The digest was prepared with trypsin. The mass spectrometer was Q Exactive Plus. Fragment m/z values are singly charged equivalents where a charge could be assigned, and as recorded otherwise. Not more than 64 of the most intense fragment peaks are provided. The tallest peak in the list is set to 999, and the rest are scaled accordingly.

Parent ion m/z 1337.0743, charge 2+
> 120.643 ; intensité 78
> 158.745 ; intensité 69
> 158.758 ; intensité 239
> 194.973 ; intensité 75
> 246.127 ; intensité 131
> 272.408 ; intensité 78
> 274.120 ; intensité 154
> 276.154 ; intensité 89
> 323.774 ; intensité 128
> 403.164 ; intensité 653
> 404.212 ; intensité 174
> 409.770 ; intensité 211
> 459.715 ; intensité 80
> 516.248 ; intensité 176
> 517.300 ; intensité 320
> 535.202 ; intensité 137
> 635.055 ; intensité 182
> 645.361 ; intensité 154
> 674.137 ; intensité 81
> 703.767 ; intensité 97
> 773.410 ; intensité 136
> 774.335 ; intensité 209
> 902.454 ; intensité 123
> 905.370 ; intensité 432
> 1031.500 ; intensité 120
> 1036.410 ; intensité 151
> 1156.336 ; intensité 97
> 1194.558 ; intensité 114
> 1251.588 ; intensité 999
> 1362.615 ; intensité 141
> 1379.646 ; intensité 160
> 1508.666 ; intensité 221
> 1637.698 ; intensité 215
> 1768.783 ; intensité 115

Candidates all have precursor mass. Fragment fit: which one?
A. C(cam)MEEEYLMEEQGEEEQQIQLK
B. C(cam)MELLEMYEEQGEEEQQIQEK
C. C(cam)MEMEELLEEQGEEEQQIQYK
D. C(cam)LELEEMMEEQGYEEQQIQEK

C(cam)LELEEMMEEQGYEEQQIQEK, listed as D.

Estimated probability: 99%
Assignments: y10+ (1251.588) | b3+ (403.164) | b7+ (905.370) | y4+ (517.300) | y12+ (1508.666) | y13+ (1637.698) | b6+ (774.335) | b4+ (516.248) | y3+ (404.212) | y11+ (1379.646) | b2+ (274.120) | y5+ (645.361) | b8+ (1036.410) | y11-NH3+ (1362.615) | y6+ (773.410) | a2+ (246.127) | y7+ (902.454) | y8+ (1031.500) | y14+ (1768.783) | y9+ (1194.558) | y2+ (276.154)